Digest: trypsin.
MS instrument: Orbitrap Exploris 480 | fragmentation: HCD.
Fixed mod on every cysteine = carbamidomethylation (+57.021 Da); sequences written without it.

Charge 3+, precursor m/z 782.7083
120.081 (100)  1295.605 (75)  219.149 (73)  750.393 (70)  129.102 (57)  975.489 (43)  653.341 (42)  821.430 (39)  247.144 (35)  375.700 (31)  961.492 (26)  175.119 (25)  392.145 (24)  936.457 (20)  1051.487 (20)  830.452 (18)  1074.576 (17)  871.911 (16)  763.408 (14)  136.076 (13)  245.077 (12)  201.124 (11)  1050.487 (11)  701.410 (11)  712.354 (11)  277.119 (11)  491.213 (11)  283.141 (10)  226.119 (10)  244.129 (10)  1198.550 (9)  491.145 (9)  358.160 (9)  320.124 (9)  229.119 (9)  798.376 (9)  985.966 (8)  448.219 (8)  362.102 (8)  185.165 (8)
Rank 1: VFEDLFGDKPFDDAPPFAYR - confident
Molecular formula: C112H152N24O32
Backbone bonds with an ion: 14 of 19
Assignments: 175.119 -> y1, 653.341 -> y5, 750.393 -> y6, 375.700 -> y6^2, 821.430 -> y7, 936.457 -> y8, 1051.487 -> y9, 1198.550 -> y10, 1295.605 -> y11, 712.354 -> y12^2, 798.376 -> y14^2, 871.911 -> y15^2, 985.966 -> y17^2, 1050.487 -> y18^2, 247.144 -> b2, 491.213 -> b4, 219.149 -> a2, 201.124 -> internal DL-CO, 229.119 -> internal DL, 244.129 -> internal DK, 245.077 -> internal ED, 277.119 -> internal FE, 320.124 -> internal FGD, 358.160 -> internal EDL, 392.145 -> internal FED, 448.219 -> internal FGDK, 120.081 -> imm. F, 136.076 -> imm. Y